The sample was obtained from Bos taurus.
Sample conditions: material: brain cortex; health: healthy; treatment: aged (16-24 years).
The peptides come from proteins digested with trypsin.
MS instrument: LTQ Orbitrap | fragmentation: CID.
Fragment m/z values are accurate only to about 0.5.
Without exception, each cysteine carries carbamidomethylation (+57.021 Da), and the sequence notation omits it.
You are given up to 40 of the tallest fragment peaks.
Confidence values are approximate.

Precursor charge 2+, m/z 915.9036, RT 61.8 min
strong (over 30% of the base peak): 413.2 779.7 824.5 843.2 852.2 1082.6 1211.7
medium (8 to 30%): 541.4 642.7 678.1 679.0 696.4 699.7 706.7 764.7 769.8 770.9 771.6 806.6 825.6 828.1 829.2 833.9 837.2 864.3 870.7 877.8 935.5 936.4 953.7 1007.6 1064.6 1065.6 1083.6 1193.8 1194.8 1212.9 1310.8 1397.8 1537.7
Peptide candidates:
1. SADCSVEEEPWKHEK, 99%
Modifications: only the fixed ones
Monoisotopic mass: 1829.7890 Da
Error: +2.0 ppm
Explained intensity: 69%
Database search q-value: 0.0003
Protein match: Amino acid transporter (SLC1A2, A0AAA9S3R5)
Residues: 604-618
Taxon: Bos taurus
Neutral mass: 1829.793 Da
What each peak is:
413.2  y3
541.4  y4
699.7  y11^2
779.7  y12^2
806.6  y6-18
824.5  y6
825.6  y6 M+1
828.1  y13-18^2
837.2  y13^2
843.2  b14^2
935.5  y7-18
936.4  y7-18 M+1
953.7  y7
1007.6  b9
1064.6  y8-18
1065.6  y8-17
1082.6  y8
1083.6  y8 M+1
1211.7  y9
1310.8  y10
1397.8  y11
1537.7  b13-18